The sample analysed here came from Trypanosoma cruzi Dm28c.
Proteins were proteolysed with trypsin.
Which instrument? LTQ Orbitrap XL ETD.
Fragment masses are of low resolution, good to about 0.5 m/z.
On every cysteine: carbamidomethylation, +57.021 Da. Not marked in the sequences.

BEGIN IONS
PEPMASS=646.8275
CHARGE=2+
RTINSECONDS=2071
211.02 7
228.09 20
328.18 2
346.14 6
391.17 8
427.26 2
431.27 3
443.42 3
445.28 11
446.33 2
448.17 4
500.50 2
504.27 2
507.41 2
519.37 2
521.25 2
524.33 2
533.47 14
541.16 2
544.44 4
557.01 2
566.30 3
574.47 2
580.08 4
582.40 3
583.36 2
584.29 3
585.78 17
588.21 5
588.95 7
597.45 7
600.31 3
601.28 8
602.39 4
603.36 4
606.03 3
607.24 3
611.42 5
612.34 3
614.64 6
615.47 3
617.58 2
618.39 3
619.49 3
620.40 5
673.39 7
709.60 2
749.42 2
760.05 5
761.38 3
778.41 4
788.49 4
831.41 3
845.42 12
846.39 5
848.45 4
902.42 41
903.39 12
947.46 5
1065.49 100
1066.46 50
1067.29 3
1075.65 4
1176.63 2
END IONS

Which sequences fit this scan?
VQYGGDEVVQAK
Reliability: confident, 99%
Alternative assignments: nothing close

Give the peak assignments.
346.14 y3
445.28 y4
544.44 y5
673.39 y6
788.49 y7
845.42 y8
902.42 y9
1065.49 y10
533.47 y10^2
228.09 b2
391.17 b3
448.17 b4
620.40 b6
749.42 b7
848.45 b8
947.46 b9
427.26 y4-18
1176.63 y11-17
211.02 b2-17
431.27 b4-17
831.41 b8-17
446.33 y4 13C
846.39 y8 13C
903.39 y9 13C
1066.46 y10 13C